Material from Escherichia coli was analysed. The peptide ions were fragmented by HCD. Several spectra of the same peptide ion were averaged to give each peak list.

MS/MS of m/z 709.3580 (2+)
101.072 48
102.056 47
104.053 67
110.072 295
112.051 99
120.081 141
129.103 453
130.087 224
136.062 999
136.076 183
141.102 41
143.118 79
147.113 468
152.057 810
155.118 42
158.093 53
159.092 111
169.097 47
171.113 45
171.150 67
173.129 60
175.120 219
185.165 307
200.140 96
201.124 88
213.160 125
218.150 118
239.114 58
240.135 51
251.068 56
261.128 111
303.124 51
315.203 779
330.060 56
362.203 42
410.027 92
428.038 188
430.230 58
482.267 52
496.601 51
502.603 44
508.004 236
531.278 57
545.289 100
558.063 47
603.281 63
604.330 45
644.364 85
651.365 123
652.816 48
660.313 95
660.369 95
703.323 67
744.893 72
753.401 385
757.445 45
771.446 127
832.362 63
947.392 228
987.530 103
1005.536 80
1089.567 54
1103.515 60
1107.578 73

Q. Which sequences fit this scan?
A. LVGSS[Phospho]HLLTDPAK
Certainty: 85%
Alternatives: LVGS[Phospho]SHLLTDPAK (10%)
Too few site-determining ions to place the modification firmly.

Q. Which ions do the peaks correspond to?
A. 110.072: H immonium, 129.103: y1-H2O, 130.087: y1-NH3, 147.113: y1, 185.165: a2, 200.140: y2-H2O, 201.124: y2-NH3, 213.160: b2, 218.150: y2, 315.203: y3, 430.230: y4, 482.267: y9-H3PO4++, 531.278: y5, 603.281: y11++, 644.364: y6, 652.816: y12++, 660.369: prec-H3PO4++, 757.445: y7, 1005.536: b10-H3PO4, 1103.515: b10, 1107.578: y11-H3PO4

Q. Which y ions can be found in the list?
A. y1, y2, y3, y4, y5, y6, y7, y11 and y12.

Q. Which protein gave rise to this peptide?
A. Quinone-dependent D-lactate dehydrogenase (dld, P06149), residues 19 to 31.